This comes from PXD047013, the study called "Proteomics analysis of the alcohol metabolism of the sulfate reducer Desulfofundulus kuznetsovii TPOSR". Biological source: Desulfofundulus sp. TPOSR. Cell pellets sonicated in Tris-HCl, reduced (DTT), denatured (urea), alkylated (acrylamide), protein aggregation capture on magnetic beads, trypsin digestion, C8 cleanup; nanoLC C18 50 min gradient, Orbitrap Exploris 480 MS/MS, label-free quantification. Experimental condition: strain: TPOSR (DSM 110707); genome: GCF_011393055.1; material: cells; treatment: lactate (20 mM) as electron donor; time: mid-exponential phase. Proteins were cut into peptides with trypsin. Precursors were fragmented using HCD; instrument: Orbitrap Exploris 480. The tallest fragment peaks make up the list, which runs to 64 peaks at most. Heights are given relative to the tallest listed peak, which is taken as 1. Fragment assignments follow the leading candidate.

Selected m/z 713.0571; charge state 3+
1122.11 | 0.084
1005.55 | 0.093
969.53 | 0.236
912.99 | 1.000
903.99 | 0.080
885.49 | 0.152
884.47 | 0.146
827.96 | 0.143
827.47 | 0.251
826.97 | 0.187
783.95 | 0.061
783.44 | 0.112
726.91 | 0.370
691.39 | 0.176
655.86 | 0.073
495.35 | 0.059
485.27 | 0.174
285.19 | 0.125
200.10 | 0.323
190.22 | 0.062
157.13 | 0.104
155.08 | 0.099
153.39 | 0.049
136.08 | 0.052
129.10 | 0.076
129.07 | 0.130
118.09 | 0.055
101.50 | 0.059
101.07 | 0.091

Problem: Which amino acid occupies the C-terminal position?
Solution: R = arginine.

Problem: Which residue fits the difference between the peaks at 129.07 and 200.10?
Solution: The two peaks differ by 71.03; this matches alanine (A), residue mass 71.04.

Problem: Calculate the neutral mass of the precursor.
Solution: By the relation M = (m/z − 1.00728) × 3, M is 2136.149 Da.

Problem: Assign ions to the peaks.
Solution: 101.07 [a2], 129.07 [b2], 136.08 [immonium Y], 200.10 [b3], 485.27 [y8(2+)], 655.86 [y11(2+)], 691.39 [y12(2+)], 726.91 [y13(2+)], 783.44 [y14(2+)], 826.97 [y15(2+)], 827.47 [y15(2+) isotope], 884.47 [y16(2+)], 903.99 [y17-H2O(2+)], 912.99 [y17(2+)], 969.53 [y8]

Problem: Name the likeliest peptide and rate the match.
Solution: GAALGDSIAAILDFAGYRVTR
Estimated probability: 0.99

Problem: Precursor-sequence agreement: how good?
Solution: The calculated m/z comes out at 713.0515, for an error of +7.8 ppm.

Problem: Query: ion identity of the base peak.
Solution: m/z 912.99, ion y17(2+), the last 17 residues (GDSIAAILDFAGYRVTR), charge 2+.

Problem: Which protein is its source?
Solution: Arginine--tRNA ligase (argS, A0A6N7IU58, Desulfofundulus thermobenzoicus), residues 149 to 169; it is shared, with other genes numbering 1.

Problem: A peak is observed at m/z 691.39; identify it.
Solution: m/z 691.39 is due to y12(2+), that is, the last 12 residues (AILDFAGYRVTR), charge 2+.